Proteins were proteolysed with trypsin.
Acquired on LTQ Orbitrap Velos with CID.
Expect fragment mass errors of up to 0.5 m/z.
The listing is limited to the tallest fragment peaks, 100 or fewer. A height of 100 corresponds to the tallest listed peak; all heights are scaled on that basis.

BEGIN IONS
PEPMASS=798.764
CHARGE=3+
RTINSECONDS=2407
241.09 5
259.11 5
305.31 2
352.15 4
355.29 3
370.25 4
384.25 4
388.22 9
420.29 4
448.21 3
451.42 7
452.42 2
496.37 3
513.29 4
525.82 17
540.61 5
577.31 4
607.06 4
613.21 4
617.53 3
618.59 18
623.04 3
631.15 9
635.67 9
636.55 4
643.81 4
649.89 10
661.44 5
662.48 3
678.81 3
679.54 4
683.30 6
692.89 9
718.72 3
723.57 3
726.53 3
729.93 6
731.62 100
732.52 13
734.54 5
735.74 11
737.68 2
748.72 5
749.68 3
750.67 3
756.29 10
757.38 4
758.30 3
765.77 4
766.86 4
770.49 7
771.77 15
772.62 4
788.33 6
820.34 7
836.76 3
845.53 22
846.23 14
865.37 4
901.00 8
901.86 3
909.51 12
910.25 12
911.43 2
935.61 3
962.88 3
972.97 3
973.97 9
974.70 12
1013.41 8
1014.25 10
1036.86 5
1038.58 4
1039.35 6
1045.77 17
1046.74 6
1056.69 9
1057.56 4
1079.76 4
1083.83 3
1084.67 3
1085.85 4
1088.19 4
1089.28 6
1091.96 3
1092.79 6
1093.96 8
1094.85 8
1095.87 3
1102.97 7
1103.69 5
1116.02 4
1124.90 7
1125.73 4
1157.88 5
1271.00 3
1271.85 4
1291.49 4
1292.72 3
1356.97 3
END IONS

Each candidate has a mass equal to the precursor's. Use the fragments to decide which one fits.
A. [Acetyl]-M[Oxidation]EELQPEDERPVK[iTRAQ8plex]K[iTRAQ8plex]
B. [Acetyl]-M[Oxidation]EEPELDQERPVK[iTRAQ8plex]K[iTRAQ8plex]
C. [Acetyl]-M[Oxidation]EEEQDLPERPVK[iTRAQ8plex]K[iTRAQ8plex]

Best fit: C

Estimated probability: 99%
Annotated peaks:
- y1, 451.42
- y4, 1079.76
- y5^2, 618.59
- y7^2, 731.62
- y8^3, 525.82
- y9^2, 845.53
- y10^2, 909.51
- y11^2, 973.97
- y12^3, 692.89
- y13^3, 735.74
- b3, 448.21
- b4, 577.31
- b6, 820.34
- b12^2, 756.29
- y1 M+1, 452.42